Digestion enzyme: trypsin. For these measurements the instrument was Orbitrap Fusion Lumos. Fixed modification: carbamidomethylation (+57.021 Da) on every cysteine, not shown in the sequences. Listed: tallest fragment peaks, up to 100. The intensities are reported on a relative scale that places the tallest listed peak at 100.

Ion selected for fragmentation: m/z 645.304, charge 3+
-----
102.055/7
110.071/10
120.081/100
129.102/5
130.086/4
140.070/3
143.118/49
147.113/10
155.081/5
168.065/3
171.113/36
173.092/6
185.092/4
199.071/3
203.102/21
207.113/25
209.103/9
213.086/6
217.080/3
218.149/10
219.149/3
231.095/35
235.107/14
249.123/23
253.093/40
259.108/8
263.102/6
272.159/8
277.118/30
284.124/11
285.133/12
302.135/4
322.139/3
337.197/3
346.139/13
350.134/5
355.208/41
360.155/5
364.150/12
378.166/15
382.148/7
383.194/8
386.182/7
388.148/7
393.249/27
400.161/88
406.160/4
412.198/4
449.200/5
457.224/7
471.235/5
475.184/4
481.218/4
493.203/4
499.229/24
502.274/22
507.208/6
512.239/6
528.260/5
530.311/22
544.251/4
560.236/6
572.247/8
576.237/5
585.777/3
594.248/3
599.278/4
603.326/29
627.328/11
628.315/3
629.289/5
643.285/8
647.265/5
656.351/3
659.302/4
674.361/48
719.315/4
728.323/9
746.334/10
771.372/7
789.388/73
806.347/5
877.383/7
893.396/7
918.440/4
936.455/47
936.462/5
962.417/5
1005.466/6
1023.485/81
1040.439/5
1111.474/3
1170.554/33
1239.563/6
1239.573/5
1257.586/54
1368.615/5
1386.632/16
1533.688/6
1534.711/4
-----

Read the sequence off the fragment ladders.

Charge 3+ and m/z 645.304 put the neutral mass of the precursor at 1932.890 Da.

y-ion series, C-terminus onward, starting at 19.018 (water plus a proton):
y1 147.113: +128.095 = K
y2 218.149: +71.036 = A
y3 355.208: +137.059 = H
y4 502.274: +147.066 = F
y5 603.326: +101.052 = T
y6 674.361: +71.035 = A
y7 789.388: +115.027 = D
y8 936.455: +147.067 = F
y9 1023.485: +87.030 = S
y10 1170.554: +147.069 = F
y11 1257.586: +87.032 = S
y12 1386.632: +129.046 = E
y13 1533.688: +147.056 = F
Remaining mass between the last y ion and MH+: 400.21 = residues not identified by this step

From a start of one proton (1.007), the b ions read from the N-terminal end:
b2 171.113: +170.106 = a gap that may be A + V, or G + L/I (this step gives no order)
b3 272.159: +101.046 = T

b 272.159 plus y 1533.688 differs from the neutral mass plus two protons by 129.06 = E

The steps fix [170.106]TEFESFSFDATFHAK, where a mass stands for residues that they leave open.

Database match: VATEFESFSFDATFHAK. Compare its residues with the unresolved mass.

170.106 Da is VA, whose residues add up to 170.106.
Calculated mass 1932.889 Da; observed 1932.890 Da.

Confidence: very high
Fragment matches:
102.055	Imm-E
110.071	Imm-H
120.081	Imm-F
129.102	y1-18
130.086	y1-17
143.118	a2
147.113	y1
155.081	int(AT-18)
171.113	b2
173.092	int(AT)
199.071	int(ES-18)
203.102	int(TE-28)
207.113	int(SF-28)
209.103	int(HA)
213.086	int(TE-18)
217.080	int(ES)
218.149	y2
231.095	int(TE)
235.107	int(SF)
249.123	int(TF)
259.108	int(EF-18)
263.102	int(FD)
272.159	b3
277.118	int(EF)
284.124	int(ATE-18)
285.133	int(FH)
302.135	int(ATE)
322.139	int(SFS)
337.197	y3-18
346.139	int(FES-18)
350.134	int(SFD)
355.208	y3
360.155	int(TEF-18)
364.150	int(FES)
378.166	int(TEF)
383.194	b4-18
386.182	int(TFH)
388.148	int(EFE-18)
406.160	int(EFE)
449.200	int(ATEF)
502.274	y4
507.208	int(TEFE)
512.239	y9^2
585.777	y10^2
603.326	y5
629.289	y11^2
656.351	y6-18
659.302	b6-18
674.361	y6
746.334	b7-18
771.372	y7-18
789.388	y7
893.396	b8-18
918.440	y8-18
936.455	y8
1005.466	y9-18
1023.485	y9
1170.554	y10
1239.573	y11-18
1257.586	y11
1368.615	y12-18
1386.632	y12
1533.688	y13